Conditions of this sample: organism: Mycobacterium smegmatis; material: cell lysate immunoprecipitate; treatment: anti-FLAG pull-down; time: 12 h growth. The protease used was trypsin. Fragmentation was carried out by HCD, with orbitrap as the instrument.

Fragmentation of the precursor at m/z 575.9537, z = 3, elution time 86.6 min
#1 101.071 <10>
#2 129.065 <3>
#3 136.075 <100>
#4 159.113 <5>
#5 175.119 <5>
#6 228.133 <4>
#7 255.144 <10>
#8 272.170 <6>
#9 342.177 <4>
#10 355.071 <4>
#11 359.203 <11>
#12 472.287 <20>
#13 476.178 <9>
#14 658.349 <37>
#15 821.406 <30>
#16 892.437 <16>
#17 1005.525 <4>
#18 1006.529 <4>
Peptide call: DGYSAVQLAYGEISPR (99%)
Theoretical neutral mass: 1724.8370 Da | Error: +1.3 ppm | Share of listed intensity explained: 96% | Backbone bonds with an ion: 8 of 15 | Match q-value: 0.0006 | Observed mass: 1724.839 Da | Order taken from the database: D1-Q7, G11-E12
Peaks accounted for: 175.119 is y1, 272.170 is y2, 359.203 is y3, 472.287 is y4, 658.349 is y6, 821.406 is y7, 892.437 is y8, 1005.525 is y9, 255.144 is y2-NH3, 342.177 is y3-NH3, 228.133 is y4-NH3^2+, 476.178 is b5-H2O, 101.071 is imm. Q, 136.075 is imm. Y, 1006.529 is y9 isotope